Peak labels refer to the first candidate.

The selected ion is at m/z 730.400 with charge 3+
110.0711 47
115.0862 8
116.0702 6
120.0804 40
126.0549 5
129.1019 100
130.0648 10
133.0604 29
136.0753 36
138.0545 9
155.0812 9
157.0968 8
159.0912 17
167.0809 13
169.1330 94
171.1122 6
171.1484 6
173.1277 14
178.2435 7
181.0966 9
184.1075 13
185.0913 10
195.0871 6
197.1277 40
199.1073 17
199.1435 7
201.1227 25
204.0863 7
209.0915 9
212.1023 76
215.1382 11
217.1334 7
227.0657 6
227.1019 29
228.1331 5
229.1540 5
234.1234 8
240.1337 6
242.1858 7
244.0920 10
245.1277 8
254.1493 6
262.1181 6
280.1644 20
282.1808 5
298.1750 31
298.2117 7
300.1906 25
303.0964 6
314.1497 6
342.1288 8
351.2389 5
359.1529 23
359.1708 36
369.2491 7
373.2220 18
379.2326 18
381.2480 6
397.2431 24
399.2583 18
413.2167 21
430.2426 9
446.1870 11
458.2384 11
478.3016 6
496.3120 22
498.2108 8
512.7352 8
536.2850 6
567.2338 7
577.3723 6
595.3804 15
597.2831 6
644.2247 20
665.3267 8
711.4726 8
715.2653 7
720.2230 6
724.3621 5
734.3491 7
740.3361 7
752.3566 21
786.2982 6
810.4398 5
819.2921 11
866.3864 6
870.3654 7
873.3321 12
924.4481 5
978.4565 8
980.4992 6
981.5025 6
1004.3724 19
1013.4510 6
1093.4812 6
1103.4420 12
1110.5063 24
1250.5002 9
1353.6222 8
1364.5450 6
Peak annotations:
- y1, 133.0604
- y3, 359.1529
- y4, 446.1870
- y7, 866.3864
- y8, 1013.4510
- y9, 1110.5063
- y12, 1353.6222
- b2, 197.1277
- b3, 298.1750
- b4, 397.2431
- b5, 496.3120
- b6, 595.3804
- y2-H2O, 244.0920
- y3-NH3, 342.1288
- y9-NH3, 1093.4812
- b3-H2O, 280.1644
- b4-H2O, 379.2326
- b5-H2O, 478.3016
- b6-H2O, 577.3723
- a2, 169.1330
- a4, 369.2491
- internal VTV-H2O, 282.1808
- internal VVV, 298.2117
- internal VTV, 300.1906
- internal PFK, 373.2220
- internal VTVV, 399.2583
- internal PFKY, 536.2850
- internal PFKYE, 665.3267
- internal PFKYES, 752.3566
- imm. F, 120.0804
- imm. Y, 136.0753
Candidates, best first:
#1 PVTVVVLKATAPFKYESPEN | 99%
Mods: none
Formula: C102H161N23O30
Calculated mass: 2188.1780 Da
Backbone bonds with an ion: 12 of 19
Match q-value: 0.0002
Organism: Homo sapiens

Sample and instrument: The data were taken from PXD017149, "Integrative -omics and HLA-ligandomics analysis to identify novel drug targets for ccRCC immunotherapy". Species sampled: Homo sapiens. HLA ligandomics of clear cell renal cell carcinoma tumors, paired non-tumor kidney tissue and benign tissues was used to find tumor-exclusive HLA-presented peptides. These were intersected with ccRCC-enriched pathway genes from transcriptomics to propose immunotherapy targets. Sample details: material: tumor tissue; clinical group: clear cell renal cell carcinoma; extract: HLA class II peptides (Tü39 and L243 immunoprecipitation). Protease digestion: not performed. How were the spectra acquired? On LTQ Orbitrap, using HCD.